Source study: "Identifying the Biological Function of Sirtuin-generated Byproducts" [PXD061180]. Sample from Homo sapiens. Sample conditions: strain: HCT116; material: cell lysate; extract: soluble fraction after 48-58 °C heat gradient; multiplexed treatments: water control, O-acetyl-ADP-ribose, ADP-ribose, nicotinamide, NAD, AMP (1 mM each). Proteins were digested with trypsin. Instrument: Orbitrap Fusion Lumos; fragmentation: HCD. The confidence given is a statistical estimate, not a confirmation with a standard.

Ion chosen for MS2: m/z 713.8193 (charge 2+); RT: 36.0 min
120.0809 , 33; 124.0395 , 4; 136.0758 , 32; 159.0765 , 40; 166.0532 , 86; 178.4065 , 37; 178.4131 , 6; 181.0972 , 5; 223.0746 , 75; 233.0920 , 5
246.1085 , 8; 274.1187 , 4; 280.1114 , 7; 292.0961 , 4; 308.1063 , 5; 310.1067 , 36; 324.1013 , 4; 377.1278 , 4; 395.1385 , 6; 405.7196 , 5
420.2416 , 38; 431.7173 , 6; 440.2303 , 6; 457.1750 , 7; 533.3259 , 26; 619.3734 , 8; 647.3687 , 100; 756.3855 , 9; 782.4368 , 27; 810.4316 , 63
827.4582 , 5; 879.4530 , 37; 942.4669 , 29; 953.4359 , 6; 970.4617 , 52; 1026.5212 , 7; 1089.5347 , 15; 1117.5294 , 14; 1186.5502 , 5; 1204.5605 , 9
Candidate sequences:
  [TMTpro]-DLNYC[Carbamidomethyl]FSGM[Oxidation], probability 0.99
Modifications: a TMTpro tag on the N-terminus, carbamidomethylation on C5 and oxidation on M9
Formula: C55[13C]7H92N12[15N]2O20S2
Precursor mass error: +0.8 ppm
Intensity explained: 84%
Cleavages seen: 8 of 8
Observed mass: 1425.624 Da
Termini: one end was not made by the enzyme
What each peak is:
ion	m/z
y(1)	166.05
y(2)	223.07
y(3)	310.11
y(4)	457.18
b(1)	420.24
b(2)	533.33
b(3)	647.37
b(4)	810.43
b(5)	970.46
b(6)	1117.53
b(7)	1204.56
y(2)-CH4SO	159.08
y(3)-CH4SO	246.11
y(3)-H2O	292.10
b(5)-NH3	953.44
b(7)-H2O	1186.55
a(3)	619.37
a(4)	782.44
a(5)	942.47
a(6)	1089.53
int C[Carbamidomethyl]F-CO	280.11
int C[Carbamidomethyl]F	308.11
int YC[Carbamidomethyl]	324.10
int C[Carbamidomethyl]FS-H2O	377.13
int C[Carbamidomethyl]FS	395.14
immonium F	120.08
immonium Y	136.08